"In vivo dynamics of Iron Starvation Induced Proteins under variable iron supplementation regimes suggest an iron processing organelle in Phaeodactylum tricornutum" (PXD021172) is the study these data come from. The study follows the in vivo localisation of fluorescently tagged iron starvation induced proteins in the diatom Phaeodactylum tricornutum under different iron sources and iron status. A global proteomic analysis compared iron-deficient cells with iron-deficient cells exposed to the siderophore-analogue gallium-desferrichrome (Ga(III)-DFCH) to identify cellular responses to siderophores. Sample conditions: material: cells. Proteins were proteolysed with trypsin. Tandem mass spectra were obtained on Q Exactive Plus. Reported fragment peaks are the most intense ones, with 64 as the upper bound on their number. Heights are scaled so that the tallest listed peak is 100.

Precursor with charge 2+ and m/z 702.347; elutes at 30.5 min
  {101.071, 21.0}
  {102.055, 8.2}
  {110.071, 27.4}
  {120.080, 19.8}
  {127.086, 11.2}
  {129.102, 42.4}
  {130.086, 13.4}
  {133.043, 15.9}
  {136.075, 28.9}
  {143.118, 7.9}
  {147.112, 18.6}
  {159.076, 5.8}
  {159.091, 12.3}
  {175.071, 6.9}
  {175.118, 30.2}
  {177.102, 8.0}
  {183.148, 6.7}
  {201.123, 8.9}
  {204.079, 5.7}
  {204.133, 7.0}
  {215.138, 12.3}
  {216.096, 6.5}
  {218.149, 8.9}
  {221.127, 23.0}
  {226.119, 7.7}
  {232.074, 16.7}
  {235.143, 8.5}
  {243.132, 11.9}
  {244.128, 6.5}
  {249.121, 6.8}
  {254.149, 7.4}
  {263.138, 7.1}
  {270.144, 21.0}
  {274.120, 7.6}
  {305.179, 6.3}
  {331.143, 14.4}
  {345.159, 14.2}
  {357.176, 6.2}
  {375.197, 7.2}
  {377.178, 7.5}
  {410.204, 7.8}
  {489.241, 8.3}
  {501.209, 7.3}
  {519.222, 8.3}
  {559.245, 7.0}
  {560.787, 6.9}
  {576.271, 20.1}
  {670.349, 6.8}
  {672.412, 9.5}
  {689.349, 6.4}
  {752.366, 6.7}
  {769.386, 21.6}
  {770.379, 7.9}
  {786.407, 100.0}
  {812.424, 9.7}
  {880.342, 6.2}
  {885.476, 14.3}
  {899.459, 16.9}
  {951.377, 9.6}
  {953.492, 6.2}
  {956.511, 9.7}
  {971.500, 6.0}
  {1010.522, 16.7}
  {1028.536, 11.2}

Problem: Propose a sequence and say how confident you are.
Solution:
* SSLC[Carbamidomethyl]AVPLSNNNK: strong

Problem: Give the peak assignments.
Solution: y1 (147.11) | y3 (375.20) | y4 (489.24) | y5 (576.27) | y6 (689.35) | y7 (786.41) | y8 (885.48) | y9 (956.51) | b2 (175.07) | b5 (519.22) | y1-H2O (129.10) | y1-NH3 (130.09) | y2-NH3 (244.13) | y5-NH3 (559.25) | y7-NH3 (769.39) | b3-H2O (270.14) | b5-H2O (501.21) | internal C[Carbamidomethyl]AV (331.14) | internal LC[Carbamidomethyl]A (345.16) | imm C(cam) (133.04)